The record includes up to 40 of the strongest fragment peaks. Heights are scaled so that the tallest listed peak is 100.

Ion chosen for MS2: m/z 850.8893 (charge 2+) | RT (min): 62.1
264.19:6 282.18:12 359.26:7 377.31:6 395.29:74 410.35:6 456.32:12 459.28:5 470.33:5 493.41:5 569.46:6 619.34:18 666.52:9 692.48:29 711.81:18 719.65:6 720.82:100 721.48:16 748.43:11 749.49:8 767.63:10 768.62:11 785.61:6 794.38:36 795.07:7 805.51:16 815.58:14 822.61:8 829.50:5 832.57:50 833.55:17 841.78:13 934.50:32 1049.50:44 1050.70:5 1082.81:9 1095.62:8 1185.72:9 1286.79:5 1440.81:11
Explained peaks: y12 2+ (720.82) | y8 (1049.50) | y13 2+ (794.38) | y7 (934.50) | y11 2+ (692.48) | y5 (619.34) | y6 (748.43) | y12 (1440.81) | b7 (767.63) | y9 (1185.72) | b9 (1082.81) | y13-H2O 2+ (785.61) | y10 (1286.79) | y4 (459.28)
Putative peptide: IFGPTK[Label:13C(6)15N(2)]DWEC[Carbamidomethyl]SC[Carbamidomethyl]GK[Label:13C(6)15N(2)]
Match confidence: confident
Modifications: a heavy SILAC label on K6, carbamidomethylation on C10, carbamidomethylation on C12 and a heavy SILAC label on K14
Monoisotopic mass: 1699.7669 Da
Share of listed intensity explained: 48%
Bonds covered: 10 of 13
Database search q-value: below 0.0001
Stretches of unproven order: S11-K14

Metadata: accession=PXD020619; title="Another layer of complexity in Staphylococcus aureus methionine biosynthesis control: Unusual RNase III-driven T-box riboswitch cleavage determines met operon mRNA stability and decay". Material from Staphylococcus aureus subsp. aureus str. Newman was analysed. Proteins were proteolysed with trypsin. The spectra were recorded with CID fragmentation. The fragment scans are low resolution (about ±0.5 m/z).